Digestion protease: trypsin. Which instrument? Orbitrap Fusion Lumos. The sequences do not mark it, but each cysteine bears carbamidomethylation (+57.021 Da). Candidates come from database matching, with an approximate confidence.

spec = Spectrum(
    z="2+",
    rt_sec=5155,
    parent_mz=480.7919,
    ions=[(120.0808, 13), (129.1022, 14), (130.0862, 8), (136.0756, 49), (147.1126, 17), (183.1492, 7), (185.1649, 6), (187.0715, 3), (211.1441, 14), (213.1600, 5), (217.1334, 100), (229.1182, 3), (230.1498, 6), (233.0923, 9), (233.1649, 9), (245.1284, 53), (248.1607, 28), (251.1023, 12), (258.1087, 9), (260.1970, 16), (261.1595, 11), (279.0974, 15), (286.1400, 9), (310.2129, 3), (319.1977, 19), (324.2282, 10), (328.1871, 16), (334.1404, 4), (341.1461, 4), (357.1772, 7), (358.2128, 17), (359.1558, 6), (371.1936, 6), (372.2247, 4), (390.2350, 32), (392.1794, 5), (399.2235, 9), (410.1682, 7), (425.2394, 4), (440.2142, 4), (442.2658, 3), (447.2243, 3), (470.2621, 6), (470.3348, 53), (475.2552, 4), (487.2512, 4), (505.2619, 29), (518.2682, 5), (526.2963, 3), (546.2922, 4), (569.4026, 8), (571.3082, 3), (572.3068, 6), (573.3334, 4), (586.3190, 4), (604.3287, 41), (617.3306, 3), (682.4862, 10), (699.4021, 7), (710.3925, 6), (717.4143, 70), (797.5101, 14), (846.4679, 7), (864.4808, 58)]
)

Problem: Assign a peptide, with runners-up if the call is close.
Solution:
- YDLVPILK: very strong

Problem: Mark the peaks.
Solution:
470.3348	y4
136.0756	immonium Y
147.1126	y1
260.1970	y2
328.1871	int DLV
279.0974	b2
797.5101	y7
129.1022	y1-H2O
251.1023	a2
324.2282	int PIL
682.4862	y6
130.0862	y1-NH3
569.4026	y5
392.1794	b3
425.2394	int DLVP
310.2129	int LVP